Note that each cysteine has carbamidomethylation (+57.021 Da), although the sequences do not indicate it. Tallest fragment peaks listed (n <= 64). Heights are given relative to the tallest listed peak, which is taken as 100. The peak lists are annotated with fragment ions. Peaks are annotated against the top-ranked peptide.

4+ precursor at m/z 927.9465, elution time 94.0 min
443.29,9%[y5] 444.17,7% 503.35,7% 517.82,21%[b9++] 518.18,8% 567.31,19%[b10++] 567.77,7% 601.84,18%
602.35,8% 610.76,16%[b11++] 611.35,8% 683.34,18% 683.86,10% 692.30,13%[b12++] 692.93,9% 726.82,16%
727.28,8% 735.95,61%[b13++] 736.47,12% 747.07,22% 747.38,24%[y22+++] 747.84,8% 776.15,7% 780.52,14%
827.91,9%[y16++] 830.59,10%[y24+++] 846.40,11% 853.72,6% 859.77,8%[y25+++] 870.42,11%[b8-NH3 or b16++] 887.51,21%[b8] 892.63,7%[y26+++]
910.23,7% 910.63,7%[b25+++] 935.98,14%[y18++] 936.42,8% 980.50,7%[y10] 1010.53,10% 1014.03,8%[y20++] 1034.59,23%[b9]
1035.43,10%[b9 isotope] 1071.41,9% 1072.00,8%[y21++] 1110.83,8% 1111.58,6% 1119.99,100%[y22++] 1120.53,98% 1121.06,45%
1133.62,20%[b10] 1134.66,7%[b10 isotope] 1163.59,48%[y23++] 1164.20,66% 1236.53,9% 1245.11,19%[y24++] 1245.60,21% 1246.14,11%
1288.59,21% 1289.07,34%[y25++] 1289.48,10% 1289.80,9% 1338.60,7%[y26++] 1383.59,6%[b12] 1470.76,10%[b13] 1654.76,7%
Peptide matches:
  QRPVYDGAFVSYSPDGVTDVPLEVHGTYTDGAPAK, 90%
Modifications: none; Bond coverage: 12 of 34; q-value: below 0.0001; Protein: Altered inheritance of mitochondria protein 24, mitochondrial (AB1Y20_002566, A0AB34J9F1); Taxon: Prymnesium parvum; Neutral mass: 3707.757 Da; Stretches of unproven order: Q1-A8, G16-V17, T18-D19, V20-H25, G26-D30, G31-K35

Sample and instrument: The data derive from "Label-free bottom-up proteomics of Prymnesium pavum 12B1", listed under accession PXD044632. Organism(s): Prymnesium parvum. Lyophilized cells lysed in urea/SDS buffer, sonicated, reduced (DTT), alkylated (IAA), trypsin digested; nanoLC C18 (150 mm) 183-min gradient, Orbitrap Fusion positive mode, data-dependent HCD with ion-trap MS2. The peptides result from digestion with trypsin. Mass spectrometer Orbitrap Fusion, fragmentation CID. Low-resolution MS/MS; allow 0.5 m/z on fragment masses.